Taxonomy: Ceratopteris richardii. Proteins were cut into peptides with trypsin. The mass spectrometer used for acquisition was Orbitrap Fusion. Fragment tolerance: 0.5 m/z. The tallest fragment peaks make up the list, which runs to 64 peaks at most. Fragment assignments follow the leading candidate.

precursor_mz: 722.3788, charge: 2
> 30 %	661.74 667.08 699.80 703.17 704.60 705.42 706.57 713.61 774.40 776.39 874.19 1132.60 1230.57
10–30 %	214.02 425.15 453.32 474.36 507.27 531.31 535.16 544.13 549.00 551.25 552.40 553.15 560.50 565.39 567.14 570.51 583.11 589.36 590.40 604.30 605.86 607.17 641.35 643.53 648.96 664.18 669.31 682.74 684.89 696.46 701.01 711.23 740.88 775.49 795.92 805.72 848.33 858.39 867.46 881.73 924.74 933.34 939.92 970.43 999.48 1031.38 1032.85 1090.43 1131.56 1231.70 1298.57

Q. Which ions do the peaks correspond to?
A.
- 474.36: y4
- 589.36: y5
- 874.19: y7
- 1131.56: y9
- 1230.57: y10
- 214.02: b2
- 669.31: b6
- 970.43: b8
- 713.61: precursor-H2O++
- 1231.70: y10 isotope

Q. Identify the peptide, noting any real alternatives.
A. {"NVVQEVWDVLDK": "firm, 99%"}

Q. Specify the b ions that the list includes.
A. b2, b6 and b8.